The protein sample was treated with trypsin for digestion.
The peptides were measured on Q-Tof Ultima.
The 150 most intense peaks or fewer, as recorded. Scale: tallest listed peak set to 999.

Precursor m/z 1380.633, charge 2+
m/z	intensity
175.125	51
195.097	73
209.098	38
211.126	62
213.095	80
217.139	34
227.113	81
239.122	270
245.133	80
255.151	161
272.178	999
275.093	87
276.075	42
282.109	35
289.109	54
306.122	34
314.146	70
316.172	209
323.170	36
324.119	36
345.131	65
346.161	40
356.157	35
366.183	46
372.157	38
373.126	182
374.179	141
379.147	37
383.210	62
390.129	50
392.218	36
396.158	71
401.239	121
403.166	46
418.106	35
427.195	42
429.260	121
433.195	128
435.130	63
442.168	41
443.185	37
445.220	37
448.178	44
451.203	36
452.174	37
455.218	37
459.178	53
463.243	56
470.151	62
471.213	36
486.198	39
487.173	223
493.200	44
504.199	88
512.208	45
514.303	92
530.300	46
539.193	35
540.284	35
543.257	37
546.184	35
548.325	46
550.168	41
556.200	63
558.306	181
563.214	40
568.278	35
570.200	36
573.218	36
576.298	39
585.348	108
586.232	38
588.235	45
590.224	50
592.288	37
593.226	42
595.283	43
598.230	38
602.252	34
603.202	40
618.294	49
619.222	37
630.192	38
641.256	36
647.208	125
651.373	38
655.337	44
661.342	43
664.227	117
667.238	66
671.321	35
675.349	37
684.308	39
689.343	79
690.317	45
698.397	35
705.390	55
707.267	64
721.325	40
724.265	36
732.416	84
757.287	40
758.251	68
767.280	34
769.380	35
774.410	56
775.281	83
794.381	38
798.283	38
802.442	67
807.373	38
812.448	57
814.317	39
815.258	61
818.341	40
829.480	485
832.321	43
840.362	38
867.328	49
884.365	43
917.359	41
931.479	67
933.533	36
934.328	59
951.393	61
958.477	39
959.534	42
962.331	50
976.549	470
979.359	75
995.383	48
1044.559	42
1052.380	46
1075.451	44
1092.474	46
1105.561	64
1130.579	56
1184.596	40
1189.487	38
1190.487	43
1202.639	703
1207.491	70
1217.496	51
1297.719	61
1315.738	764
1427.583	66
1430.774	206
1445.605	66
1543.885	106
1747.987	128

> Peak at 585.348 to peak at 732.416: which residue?
Subtraction gives 147.068, which matches the residue mass of phenylalanine (F) (147.068).

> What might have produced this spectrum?
HTPDC(cam)NC(cam)QGFIDLPEFPFALEPR (99%)

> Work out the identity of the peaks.
175.13 is y1+, 272.18 is y2+, 401.24 is y3+, 514.30 is y4+, 585.35 is y5+, 732.42 is y6+, 829.48 is y7+, 976.55 is y8+, 1105.56 is y9+, 1202.64 is y10+, 1315.74 is y11+, 1430.77 is y12+, 1543.89 is y13+, 1747.99 is y15+, 239.12 is b2+, 451.20 is b4+, 1217.50 is b10+, 1445.61 is b12+, 255.15 is y2-NH3+, 383.21 is y3-H2O+, 812.45 is y7-NH3+, 959.53 is y8-NH3+, 1184.60 is y10-H2O+, 1297.72 is y11-H2O+, 433.20 is b4-H2O+, 593.23 is b5-H2O+, 707.27 is b6-H2O+, 867.33 is b7-H2O+, 995.38 is b8-H2O+, 1052.38 is b9-H2O+, 1427.58 is b12-H2O+, 884.37 is b15-NH3++, 211.13 is a2+, 1189.49 is a10+, 213.10 is internal PD, 217.14 is internal FP-CO, 245.13 is internal FP, 276.08 is internal DC(cam), 314.15 is internal TPD, 316.17 is internal PFA, 373.13 is internal PDC(cam), 374.18 is internal PEF, 429.26 is internal PFAL, 455.22 is internal DLPE, 463.24 is internal FPFA, 487.17 is internal PDC(cam)N, 493.20 is internal C(cam)QGF, 558.31 is internal PFALE, 647.21 is internal PDC(cam)NC(cam), 689.34 is internal PEFPFA, 1190.49 is a10+ isotope

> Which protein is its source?
Betaine--homocysteine S-methyltransferase 1-like (LOC115582233, A0A671UD23), residues 262 to 284; the same sequence is also encoded elsewhere (other genes: 1).